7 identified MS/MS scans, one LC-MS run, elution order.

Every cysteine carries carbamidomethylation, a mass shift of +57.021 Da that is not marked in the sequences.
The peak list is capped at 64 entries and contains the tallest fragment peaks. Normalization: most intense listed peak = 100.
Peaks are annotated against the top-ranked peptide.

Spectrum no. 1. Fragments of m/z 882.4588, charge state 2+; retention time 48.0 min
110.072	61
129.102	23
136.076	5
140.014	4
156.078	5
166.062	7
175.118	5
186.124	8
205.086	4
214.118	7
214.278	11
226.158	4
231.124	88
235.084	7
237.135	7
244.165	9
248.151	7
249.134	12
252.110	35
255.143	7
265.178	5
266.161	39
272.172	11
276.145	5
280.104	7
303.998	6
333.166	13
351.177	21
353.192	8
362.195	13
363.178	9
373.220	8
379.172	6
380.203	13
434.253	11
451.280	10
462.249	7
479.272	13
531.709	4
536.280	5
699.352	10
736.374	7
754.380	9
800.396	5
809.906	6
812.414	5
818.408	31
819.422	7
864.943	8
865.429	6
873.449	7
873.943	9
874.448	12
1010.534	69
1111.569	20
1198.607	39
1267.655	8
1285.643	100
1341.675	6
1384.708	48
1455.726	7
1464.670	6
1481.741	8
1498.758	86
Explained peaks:
m/z 175.118: y1
m/z 272.172: y2
m/z 373.220: y3
m/z 536.280: y4
m/z 699.352: y5
m/z 812.414: y6
m/z 1010.534: y8
m/z 1111.569: y9
m/z 1198.607: y10
m/z 1285.643: y11
m/z 1384.708: y12
m/z 1498.758: y13
m/z 818.408: y14++
m/z 266.161: b2
m/z 380.203: b3
m/z 479.272: b4
m/z 754.380: b7
m/z 255.143: y2-NH3
m/z 1481.741: y13-NH3
m/z 809.906: y14-NH3++
m/z 248.151: b2-H2O
m/z 249.134: b2-NH3
m/z 362.195: b3-H2O
m/z 363.178: b3-NH3
m/z 462.249: b4-NH3
m/z 736.374: b7-H2O
m/z 451.280: a4
m/z 873.449: precursor-H2O++
m/z 873.943: precursor-NH3++
m/z 186.124: int(NV-CO)
m/z 214.118: int(NV)
m/z 252.110: int(HN)
m/z 351.177: int(HNV)
m/z 110.072: imm. H
m/z 136.076: imm. Y
m/z 874.448: precursor-NH3++ isotope
Assignment: KHNVSSTPTLYYTPR
Probability: 99%
Precursor error: +1.6 ppm

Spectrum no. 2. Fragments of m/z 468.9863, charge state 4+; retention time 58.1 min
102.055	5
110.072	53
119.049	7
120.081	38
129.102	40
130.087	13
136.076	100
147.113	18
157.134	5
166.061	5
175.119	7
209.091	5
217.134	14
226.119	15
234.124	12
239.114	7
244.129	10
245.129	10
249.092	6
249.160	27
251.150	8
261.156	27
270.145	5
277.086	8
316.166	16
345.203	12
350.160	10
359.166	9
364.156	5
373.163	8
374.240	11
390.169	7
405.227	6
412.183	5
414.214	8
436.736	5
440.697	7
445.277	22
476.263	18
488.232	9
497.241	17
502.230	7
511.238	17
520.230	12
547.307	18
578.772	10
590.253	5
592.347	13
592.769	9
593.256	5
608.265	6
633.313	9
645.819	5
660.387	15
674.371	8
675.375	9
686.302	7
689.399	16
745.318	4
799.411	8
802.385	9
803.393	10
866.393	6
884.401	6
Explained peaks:
m/z 147.113: y1
m/z 261.156: y2
m/z 374.240: y3
m/z 445.277: y4
m/z 592.347: y5
m/z 689.399: y6
m/z 345.203: y6++
m/z 414.214: b3
m/z 511.238: b8++
m/z 592.769: b9++
m/z 129.102: y1-H2O
m/z 130.087: y1-NH3
m/z 244.129: y2-NH3
m/z 866.393: b7-H2O
m/z 502.230: b8-H2O++
m/z 249.160: a2
m/z 217.134: int(PF-CO)
m/z 239.114: int(HT)
m/z 245.129: int(PF)
m/z 251.150: int(IH)
m/z 316.166: int(PFA)
m/z 110.072: imm. H
m/z 120.081: imm. F
m/z 136.076: imm. Y
Assignment: YIHTMHTHYPFALNK
Probability: 99%
Precursor error: +1.1 ppm

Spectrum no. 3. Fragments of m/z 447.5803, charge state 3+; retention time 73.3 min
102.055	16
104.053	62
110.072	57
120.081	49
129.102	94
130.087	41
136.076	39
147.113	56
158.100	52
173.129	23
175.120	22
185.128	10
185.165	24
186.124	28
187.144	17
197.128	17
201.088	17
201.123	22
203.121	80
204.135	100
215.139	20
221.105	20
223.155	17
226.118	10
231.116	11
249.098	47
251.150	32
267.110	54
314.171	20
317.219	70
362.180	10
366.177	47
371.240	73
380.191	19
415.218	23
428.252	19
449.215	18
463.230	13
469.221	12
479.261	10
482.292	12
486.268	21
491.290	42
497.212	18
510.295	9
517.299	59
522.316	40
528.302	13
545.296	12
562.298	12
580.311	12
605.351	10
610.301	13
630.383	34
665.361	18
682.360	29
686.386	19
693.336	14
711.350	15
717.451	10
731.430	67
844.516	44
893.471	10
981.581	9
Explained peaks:
m/z 147.113: y1
m/z 204.135: y2
m/z 317.219: y3
m/z 517.299: y5
m/z 630.383: y6
m/z 731.430: y7
m/z 844.516: y8
m/z 981.581: y9
m/z 491.290: y9++
m/z 605.351: y11++
m/z 231.116: b2
m/z 610.301: b5
m/z 711.350: b6
m/z 129.102: y1-H2O
m/z 130.087: y1-NH3
m/z 186.124: y2-H2O
m/z 428.252: y4-H2O
m/z 693.336: b6-H2O
m/z 203.121: a2
m/z 185.128: int(LA)
m/z 187.144: int(LT-CO)
m/z 197.128: int(LT-H2O)
m/z 201.088: int(AE)
m/z 215.139: int(LT)
m/z 223.155: int(HL-CO)
m/z 249.098: int(EH-H2O)
m/z 251.150: int(HL)
m/z 267.110: int(EH)
m/z 314.171: int(LAE)
m/z 362.180: int(EHL-H2O)
m/z 366.177: int(VEH)
m/z 380.191: int(EHL)
m/z 415.218: int(TLAE)
m/z 479.261: int(VEHL)
m/z 102.055: imm. E
m/z 104.053: imm. M
m/z 110.072: imm. H
Assignment: MVEHLTLAEIGK
Probability: 99%
Precursor error: +1.6 ppm

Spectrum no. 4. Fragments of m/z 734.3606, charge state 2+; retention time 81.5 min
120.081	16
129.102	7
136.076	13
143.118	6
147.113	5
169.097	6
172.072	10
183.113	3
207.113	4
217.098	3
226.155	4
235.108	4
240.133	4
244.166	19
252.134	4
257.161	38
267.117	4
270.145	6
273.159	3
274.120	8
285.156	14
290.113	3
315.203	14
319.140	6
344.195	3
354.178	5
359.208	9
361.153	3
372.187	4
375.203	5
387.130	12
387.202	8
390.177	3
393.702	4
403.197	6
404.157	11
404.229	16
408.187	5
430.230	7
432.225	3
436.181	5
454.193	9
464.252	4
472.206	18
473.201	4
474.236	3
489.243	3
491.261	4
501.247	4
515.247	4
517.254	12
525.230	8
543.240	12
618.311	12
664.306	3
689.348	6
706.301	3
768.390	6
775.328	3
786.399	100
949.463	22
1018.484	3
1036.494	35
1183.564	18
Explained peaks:
m/z 147.113: y1
m/z 244.166: y2
m/z 315.203: y3
m/z 430.230: y4
m/z 618.311: y6
m/z 689.348: y7
m/z 786.399: y8
m/z 393.702: y8++
m/z 949.463: y9
m/z 1036.494: y10
m/z 1183.564: y11
m/z 172.072: b3
m/z 285.156: b4
m/z 432.225: b5
m/z 129.102: y1-H2O
m/z 226.155: y2-H2O
m/z 768.390: y8-H2O
m/z 1018.484: y10-H2O
m/z 501.247: b6-H2O
m/z 664.306: b7-H2O
m/z 257.161: a4
m/z 404.229: a5
m/z 169.097: int(PA)
m/z 207.113: int(FS-CO)
m/z 217.098: int(FS-H2O)
m/z 235.108: int(FS)
m/z 252.134: int(PAT-H2O)
m/z 270.145: int(PAT)
m/z 375.203: int(GGLF)
m/z 472.206: int(PATSD)
m/z 543.240: int(PATSDA)
m/z 120.081: imm. F
m/z 136.076: imm. Y
Assignment: GGGLFSYPATSDAPK
Probability: 99%
Precursor error: +1.7 ppm

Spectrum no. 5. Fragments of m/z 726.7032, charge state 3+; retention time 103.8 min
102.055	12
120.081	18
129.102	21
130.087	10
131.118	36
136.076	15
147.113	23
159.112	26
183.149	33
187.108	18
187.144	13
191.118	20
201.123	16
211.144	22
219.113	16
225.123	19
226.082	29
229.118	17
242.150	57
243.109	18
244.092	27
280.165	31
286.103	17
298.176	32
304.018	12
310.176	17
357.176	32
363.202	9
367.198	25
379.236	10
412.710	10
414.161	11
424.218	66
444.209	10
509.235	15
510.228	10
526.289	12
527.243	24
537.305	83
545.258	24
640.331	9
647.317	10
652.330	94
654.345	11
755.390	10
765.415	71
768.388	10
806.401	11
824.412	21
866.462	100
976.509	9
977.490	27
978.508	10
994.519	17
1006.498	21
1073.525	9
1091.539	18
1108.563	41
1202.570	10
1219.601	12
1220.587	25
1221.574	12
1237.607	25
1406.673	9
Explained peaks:
m/z 147.113: y1
m/z 310.176: y2
m/z 367.198: y3
m/z 424.218: y4
m/z 537.305: y5
m/z 652.330: y6
m/z 765.415: y7
m/z 866.462: y8
m/z 994.519: y9
m/z 1108.563: y10
m/z 1237.607: y11
m/z 242.150: b2
m/z 357.176: b3
m/z 444.209: b4
m/z 545.258: b5
m/z 755.390: b7
m/z 129.102: y1-H2O
m/z 130.087: y1-NH3
m/z 976.509: y9-H2O
m/z 977.490: y9-NH3
m/z 1091.539: y10-NH3
m/z 1219.601: y11-H2O
m/z 1220.587: y11-NH3
m/z 1406.673: y13-NH3
m/z 225.123: b2-NH3
m/z 527.243: b5-H2O
m/z 824.412: b8-H2O
m/z 159.112: int(SV-CO)
m/z 183.149: int(PL-CO)
m/z 187.108: int(SV)
m/z 201.123: int(LS)
m/z 211.144: int(PL)
m/z 229.118: int(VE)
m/z 243.109: int(NQ)
m/z 244.092: int(QD)
m/z 280.165: int(PLS-H2O)
m/z 298.176: int(PLS)
m/z 526.289: int(PLSVE)
m/z 640.331: int(PLSVEN)
m/z 102.055: imm. E
m/z 136.076: imm. Y
Assignment: LQDSTPLSVENQTIDLGGYK
Probability: 99%
Precursor error: +1.2 ppm

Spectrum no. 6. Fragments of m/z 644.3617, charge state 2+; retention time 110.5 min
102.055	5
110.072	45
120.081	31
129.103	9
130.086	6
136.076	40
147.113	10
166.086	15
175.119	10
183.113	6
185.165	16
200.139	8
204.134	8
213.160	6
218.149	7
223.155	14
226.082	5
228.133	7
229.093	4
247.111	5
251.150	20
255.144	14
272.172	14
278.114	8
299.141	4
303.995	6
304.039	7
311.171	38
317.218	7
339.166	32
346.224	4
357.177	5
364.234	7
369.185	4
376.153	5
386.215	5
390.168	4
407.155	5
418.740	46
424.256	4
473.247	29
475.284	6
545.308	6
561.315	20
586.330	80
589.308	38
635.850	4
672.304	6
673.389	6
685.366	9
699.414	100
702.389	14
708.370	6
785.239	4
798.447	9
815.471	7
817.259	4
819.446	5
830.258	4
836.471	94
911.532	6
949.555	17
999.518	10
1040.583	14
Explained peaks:
m/z 175.119: y1
m/z 272.172: y2
m/z 386.215: y3
m/z 473.247: y4
m/z 586.330: y5
m/z 699.414: y6
m/z 836.471: y7
m/z 418.740: y7++
m/z 949.555: y8
m/z 475.284: y8++
m/z 226.082: b2
m/z 339.166: b3
m/z 589.308: b5
m/z 702.389: b6
m/z 815.471: b7
m/z 255.144: y2-NH3
m/z 369.185: y3-NH3
m/z 819.446: y7-NH3
m/z 685.366: b6-NH3
m/z 798.447: b7-NH3
m/z 999.518: b9-NH3
m/z 311.171: a3
m/z 561.315: a5
m/z 635.850: precursor-NH3++
m/z 200.139: int(NI-CO)
m/z 223.155: int(LH-CO)
m/z 228.133: int(NI)
m/z 251.150: int(LH)
m/z 364.234: int(ILH)
m/z 110.072: imm. H
Assignment: [Gln->pyro-Glu]-QNILHLLSNPR
Probability: 99%
Precursor error: -0.5 ppm

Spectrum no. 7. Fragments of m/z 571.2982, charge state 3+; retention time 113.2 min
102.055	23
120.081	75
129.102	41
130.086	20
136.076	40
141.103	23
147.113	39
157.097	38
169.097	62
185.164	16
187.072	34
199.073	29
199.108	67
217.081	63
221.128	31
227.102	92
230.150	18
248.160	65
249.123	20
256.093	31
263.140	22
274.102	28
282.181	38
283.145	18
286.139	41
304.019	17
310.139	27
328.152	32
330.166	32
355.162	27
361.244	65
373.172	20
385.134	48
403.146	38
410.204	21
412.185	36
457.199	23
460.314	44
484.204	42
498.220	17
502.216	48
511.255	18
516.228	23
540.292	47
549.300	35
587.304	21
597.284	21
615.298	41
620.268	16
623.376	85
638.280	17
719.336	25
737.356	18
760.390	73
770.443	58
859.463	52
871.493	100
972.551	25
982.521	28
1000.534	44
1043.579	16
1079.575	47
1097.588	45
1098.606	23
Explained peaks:
m/z 147.113: y1
m/z 248.160: y2
m/z 361.244: y3
m/z 460.314: y4
m/z 623.376: y5
m/z 770.443: y6
m/z 871.493: y7
m/z 1000.534: y8
m/z 1097.588: y9
m/z 549.300: y9++
m/z 157.097: b2
m/z 286.139: b3
m/z 373.172: b4
m/z 502.216: b5
m/z 615.298: b6
m/z 130.086: y1-NH3
m/z 230.150: y2-H2O
m/z 982.521: y8-H2O
m/z 1079.575: y9-H2O
m/z 540.292: y9-H2O++
m/z 355.162: b4-H2O
m/z 484.204: b5-H2O
m/z 597.284: b6-H2O
m/z 129.102: a2
m/z 587.304: a6
m/z 187.072: int(GE)
m/z 199.073: int(ES-H2O)
m/z 199.108: int(PE-CO)
m/z 217.081: int(ES)
m/z 221.128: int(TF-CO)
m/z 227.102: int(PE)
m/z 249.123: int(TF)
m/z 256.093: int(GES-H2O)
m/z 263.140: int(YV)
m/z 274.102: int(GES)
m/z 310.139: int(PET-H2O)
m/z 328.152: int(PET)
m/z 330.166: int(SEI)
m/z 403.146: int(GESE)
m/z 410.204: int(FYV)
m/z 412.185: int(TFY)
m/z 511.255: int(TFYV)
m/z 638.280: int(PETFY)
m/z 102.055: imm. E
m/z 120.081: imm. F
m/z 136.076: imm. Y
Assignment: VGESEIPETFYVLTK
Probability: 99%
Precursor error: +0.7 ppm

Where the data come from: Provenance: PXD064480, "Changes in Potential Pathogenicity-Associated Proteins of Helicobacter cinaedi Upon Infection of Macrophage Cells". The biological source of the sample is Helicobacter cinaedi CCUG 18818 = ATCC BAA-847. Recorded for this sample: strain: ATCC BAA-847. Peptides were generated by digestion with trypsin. Spectrometer: Q Exactive HF.